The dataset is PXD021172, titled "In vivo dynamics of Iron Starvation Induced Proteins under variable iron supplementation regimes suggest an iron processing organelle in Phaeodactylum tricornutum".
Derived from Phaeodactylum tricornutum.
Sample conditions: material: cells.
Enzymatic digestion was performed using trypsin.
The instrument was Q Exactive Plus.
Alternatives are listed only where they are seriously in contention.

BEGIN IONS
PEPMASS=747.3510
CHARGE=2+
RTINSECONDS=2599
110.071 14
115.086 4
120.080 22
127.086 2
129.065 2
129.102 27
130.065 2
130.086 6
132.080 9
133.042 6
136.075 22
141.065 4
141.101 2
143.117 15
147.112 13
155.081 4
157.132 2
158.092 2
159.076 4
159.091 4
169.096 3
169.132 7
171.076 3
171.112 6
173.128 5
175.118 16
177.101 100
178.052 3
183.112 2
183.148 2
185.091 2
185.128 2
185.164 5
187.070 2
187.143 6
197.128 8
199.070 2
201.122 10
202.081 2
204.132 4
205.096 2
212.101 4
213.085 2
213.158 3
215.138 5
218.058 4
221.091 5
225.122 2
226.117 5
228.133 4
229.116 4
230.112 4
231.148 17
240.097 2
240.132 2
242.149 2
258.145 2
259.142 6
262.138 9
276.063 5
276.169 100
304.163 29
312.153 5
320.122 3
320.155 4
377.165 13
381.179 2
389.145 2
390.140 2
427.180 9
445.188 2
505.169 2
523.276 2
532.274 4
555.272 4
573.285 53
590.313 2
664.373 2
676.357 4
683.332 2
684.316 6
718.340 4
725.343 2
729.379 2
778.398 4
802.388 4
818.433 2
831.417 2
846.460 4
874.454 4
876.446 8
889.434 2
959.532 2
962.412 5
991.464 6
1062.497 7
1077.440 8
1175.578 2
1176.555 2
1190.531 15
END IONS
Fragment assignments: 177.101 (a1), 276.169 (a2), 573.285 (y5), 304.163 (b2), 129.102 (y1-H2O), 120.080 (imm(F)), 1190.531 (y10), 147.112 (y1), 377.165 (y3), 201.122 (ID-CO internal), 427.180 (PVDD internal), 262.138 (y2), 1077.440 (y9), 197.128 (PV internal), 169.132 (PV-CO internal), 684.316 (y6-NH3), 130.086 (y1-NH3), 133.042 (imm(C(cam))), 962.412 (y8), 312.153 (PVD internal), 226.117 (QP internal), 276.063 (DC[+57.0215] internal), 185.164 (VI-CO internal), 532.274 (b4), 212.101 (TQ-H2O internal), 229.116 (ID internal), 802.388 (y7), 230.112 (TQ internal), 555.272 (y5-H2O), 213.158 (VI internal), 389.145 (IDC[+57.0215] internal), 390.140 (C[+57.0215]TQ internal), 205.096 (b1), 505.169 (DC[+57.0215]TQ internal), 683.332 (y6-H2O)
Best match: [+57.0215]-FVIDC[+57.0215]TQPVDDK - good, 85%
Mods: carbamidomethylation on the N-terminus and carbamidomethylation on C5 | Formula: C64H100N16O23S | Precursor error: +0.4 ppm | Matched intensity: 64% | Backbone bonds with an ion: 9 of 11 | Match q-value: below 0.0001 | Protein match: Large ribosomal subunit protein eL22 (PTTT1_LOCUS20354, A0A8J9S5Z7) | Taxon: Phaeodactylum tricornutum | Precursor neutral mass: 1492.687 Da | Order taken from the database: T6-Q7, P8-V9